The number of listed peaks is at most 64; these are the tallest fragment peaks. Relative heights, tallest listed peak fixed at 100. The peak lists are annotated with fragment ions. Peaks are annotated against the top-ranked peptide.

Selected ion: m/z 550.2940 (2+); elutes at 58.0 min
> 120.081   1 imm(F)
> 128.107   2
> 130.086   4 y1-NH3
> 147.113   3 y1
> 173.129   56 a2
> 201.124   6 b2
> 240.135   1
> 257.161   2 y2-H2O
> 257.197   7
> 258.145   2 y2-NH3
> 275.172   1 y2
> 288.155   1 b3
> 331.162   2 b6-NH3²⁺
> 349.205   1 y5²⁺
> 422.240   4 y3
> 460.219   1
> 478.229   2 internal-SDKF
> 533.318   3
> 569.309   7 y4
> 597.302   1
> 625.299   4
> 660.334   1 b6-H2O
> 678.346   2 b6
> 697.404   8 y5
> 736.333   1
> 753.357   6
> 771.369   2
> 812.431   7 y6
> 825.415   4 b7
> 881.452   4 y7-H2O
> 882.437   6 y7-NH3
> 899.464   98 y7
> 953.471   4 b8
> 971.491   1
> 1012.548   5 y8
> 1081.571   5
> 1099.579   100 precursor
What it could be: {"SISDKFFQK": "99%"}
Chemical formula: C51H78N12O15
Calculated mass: 1098.5710 Da
Mass error: +2.3 ppm
Protein: Hephaestin (HEPH, Q9BQS7)
Protein positions: 411-419
Neutral mass: 1098.573 Da

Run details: Taxon: Homo sapiens. Experimental condition: material: primary tumor tissue (colon); clinical group: colorectal adenocarcinoma; extract: HLA class I peptides (W6/32 immunoprecipitation). No enzymatic digestion preceded the measurement of these peptides. Data acquired on Orbitrap Ascend.